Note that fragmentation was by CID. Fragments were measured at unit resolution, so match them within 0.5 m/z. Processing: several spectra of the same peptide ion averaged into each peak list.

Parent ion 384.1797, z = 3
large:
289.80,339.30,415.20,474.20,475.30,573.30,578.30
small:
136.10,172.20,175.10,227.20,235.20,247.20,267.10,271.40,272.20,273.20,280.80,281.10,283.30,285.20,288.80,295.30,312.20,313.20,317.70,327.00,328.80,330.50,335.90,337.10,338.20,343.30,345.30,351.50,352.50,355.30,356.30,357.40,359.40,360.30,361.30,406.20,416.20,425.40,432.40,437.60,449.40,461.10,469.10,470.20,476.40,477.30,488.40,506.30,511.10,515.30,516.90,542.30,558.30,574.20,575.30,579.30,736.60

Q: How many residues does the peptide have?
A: 9 residues in total.

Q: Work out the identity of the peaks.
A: 175.10 is y1+, 312.20 is y2+, 415.20 is y3+, 578.30 is y4+, 289.80 is y4++, 339.30 is y5++, 474.20 is b4+, 573.30 is b5+, 136.10 is Imm-Y, 416.20 is y3+ isotope, 475.30 is b4+ isotope, 574.20 is b5+ isotope, 579.30 is y4+ isotope

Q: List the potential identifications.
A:
- RAMDVYCHR, probability 0.99

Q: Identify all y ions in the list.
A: y1, y2, y3, y4 and y5.

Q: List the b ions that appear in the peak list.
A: b4 and b5.

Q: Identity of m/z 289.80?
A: The identity of the m/z 289.80 peak is y4++: the last 4 residues (YCHR), charge 2+.